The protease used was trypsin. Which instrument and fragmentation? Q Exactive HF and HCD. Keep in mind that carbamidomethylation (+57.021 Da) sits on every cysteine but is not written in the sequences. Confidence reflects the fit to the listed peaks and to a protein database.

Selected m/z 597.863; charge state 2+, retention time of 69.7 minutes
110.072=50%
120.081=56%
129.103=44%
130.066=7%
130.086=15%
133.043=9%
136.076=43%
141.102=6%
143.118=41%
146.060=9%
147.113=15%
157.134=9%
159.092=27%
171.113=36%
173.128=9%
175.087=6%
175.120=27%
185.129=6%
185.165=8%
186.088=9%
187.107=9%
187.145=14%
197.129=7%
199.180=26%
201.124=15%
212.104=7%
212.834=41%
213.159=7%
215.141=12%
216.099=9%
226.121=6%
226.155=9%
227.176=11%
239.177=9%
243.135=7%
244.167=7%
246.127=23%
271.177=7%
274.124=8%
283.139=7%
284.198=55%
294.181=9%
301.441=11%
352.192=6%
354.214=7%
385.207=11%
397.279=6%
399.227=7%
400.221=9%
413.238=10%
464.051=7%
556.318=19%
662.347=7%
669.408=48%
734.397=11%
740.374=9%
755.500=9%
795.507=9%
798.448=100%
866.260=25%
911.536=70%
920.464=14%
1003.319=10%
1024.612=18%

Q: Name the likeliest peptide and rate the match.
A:
1. GLLLEIRPNAV, high, 99%

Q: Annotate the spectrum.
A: 400.221 -> y4+, 556.318 -> y5+, 669.408 -> y6+, 798.448 -> y7+, 911.536 -> y8+, 1024.612 -> y9+, 171.113 -> b2+, 284.198 -> b3+, 397.279 -> b4+, 795.507 -> b7+, 143.118 -> a2+, 283.139 -> internal-PNA